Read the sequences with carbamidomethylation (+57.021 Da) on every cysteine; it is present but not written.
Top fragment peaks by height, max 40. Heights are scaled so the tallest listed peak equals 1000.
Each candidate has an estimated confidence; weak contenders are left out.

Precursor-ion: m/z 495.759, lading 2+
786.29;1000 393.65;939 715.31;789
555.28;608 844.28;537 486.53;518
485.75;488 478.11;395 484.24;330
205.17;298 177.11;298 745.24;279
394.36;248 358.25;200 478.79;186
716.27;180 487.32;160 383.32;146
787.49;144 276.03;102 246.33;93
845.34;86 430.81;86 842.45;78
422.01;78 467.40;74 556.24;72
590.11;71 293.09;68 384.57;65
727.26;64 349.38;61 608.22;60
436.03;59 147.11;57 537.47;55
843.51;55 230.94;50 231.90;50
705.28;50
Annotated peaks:
  147.11 y1
  177.11 a2
  205.17 b2
  246.33 y2
  276.03 b3
  358.25 y6²⁺
  383.32 y3
  393.65 y7²⁺
  436.03 b4
  484.24 y4
  486.53 prec-H2O²⁺
  555.28 y5
  556.24 y5 isotope
  590.11 b6-H2O
  608.22 b6
  715.31 y6
  716.27 y6 isotope
  727.26 b7-H2O
  745.24 b7
  786.29 y7
  787.49 y7 isotope
  844.28 b8
  845.34 b8 isotope
ID: GFACATHVK
Assignment confidence: 99%
Mods: only the fixed ones; Elemental formula: C43H67N13O12S; Theoretical neutral mass: 989.4753 Da; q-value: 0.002; From protein: Protein SHORT INTERNODES 1 (SHI1, Q652K4); Taxon: Oryza sativa; Stretches of unproven order: G1-F2

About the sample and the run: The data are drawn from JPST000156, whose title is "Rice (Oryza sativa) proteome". Organism: Oryza sativa. The digesting enzyme was trypsin. The instrument used was LTQ Orbitrap. Low-resolution MS/MS; allow 0.5 m/z on fragment masses.